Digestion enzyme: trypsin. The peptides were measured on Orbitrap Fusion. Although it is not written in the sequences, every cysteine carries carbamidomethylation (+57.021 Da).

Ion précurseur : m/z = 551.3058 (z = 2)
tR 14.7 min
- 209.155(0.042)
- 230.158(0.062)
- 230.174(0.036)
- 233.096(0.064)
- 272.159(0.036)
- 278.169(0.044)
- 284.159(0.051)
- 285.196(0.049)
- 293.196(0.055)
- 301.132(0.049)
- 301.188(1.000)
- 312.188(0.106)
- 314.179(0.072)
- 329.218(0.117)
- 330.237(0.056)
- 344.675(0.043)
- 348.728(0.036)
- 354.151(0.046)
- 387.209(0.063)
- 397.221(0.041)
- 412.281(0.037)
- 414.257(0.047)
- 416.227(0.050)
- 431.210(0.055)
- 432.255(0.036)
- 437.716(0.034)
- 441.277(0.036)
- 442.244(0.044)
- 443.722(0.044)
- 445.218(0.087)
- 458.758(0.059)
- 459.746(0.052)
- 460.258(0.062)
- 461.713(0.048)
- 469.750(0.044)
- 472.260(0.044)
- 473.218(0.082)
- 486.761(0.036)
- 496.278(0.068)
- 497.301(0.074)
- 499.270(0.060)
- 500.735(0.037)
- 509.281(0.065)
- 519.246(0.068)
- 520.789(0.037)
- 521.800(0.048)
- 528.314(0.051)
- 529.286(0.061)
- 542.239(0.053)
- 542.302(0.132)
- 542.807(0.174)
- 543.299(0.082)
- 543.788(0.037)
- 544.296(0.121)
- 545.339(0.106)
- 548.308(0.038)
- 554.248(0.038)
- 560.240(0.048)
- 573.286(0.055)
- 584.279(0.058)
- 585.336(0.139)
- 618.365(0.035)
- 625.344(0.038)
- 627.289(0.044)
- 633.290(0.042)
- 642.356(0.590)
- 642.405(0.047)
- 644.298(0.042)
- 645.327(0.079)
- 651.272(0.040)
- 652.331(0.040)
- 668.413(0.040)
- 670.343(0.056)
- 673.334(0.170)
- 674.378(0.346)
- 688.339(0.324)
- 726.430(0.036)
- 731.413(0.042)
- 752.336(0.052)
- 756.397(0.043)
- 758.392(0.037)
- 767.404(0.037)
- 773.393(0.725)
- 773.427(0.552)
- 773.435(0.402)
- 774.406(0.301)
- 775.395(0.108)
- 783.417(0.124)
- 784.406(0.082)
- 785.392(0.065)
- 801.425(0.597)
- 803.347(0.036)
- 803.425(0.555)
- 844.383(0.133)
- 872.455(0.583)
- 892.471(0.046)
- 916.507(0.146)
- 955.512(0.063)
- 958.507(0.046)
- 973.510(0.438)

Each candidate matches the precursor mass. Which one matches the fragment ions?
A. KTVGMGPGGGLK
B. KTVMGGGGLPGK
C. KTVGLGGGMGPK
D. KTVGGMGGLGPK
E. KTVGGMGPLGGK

B: KTVMGGGGLPGK. Matched b and y fragment ions: 9 for A, 14 for B, 8 for C, 11 for D and 7 for E.

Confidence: firm
Peak annotations: 284.159 y3-NH3+, 301.188 y3+, 312.188 b3-NH3+, 329.218 b3+, 344.675 b8++, 387.209 y9++, 442.244 b4-H2O+, 460.258 b4+, 469.750 b11-NH3++, 499.270 b5-H2O+, 528.314 y6+, 542.302 precursor-H2O++, 542.807 precursor-H2O++ isotope, 585.336 y7+, 642.356 y8+, 670.343 b8-H2O+, 688.339 b8+, 773.393 y9+, 773.435 a9+, 783.417 b9-H2O+, 784.406 b9-NH3+, 801.425 b9+, 872.455 y10+, 955.512 b11+, 973.510 y11+